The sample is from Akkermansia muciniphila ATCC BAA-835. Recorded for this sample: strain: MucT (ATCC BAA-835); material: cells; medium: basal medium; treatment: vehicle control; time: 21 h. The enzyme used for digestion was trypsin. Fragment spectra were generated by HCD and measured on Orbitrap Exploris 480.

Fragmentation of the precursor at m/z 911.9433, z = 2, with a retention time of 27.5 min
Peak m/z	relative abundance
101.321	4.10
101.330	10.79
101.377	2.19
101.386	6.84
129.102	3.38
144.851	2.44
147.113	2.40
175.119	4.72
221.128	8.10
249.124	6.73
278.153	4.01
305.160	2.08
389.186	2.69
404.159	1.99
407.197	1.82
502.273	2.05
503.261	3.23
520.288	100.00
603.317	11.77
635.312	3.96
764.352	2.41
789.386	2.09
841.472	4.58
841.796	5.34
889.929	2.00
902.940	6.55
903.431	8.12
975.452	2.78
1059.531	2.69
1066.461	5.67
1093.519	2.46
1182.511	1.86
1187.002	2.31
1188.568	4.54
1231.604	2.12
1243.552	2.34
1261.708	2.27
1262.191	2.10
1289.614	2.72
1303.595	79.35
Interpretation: MSNALGRLSEEDPTFR - 0.90
Elemental formula: C76H123N23O27S
Monoisotopic mass: 1821.8679 Da
Error: +2.2 ppm
Matched intensity: 74%
Bond coverage: 6 of 15
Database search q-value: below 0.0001
Order not fixed by the main ion series: M1-A4, L5-R7, L8-E10, P13-F15
Ions assigned:
- y4, 520.288
- b12, 1303.595
- precursor-NH3^2, 903.431
- internal-TF-CO, 221.128
- internal-TF, 249.124
- precursor-H2O^2, 902.940
- y1, 175.119
- b11, 1188.568
- y5, 635.312
- y4-NH3, 503.261
- y11-NH3, 1289.614
- b10, 1059.531
- y9, 1093.519
- y6, 764.352
- y10-H2O, 1231.604
- y2-NH3, 305.160
- y4-H2O, 502.273
- b4, 404.159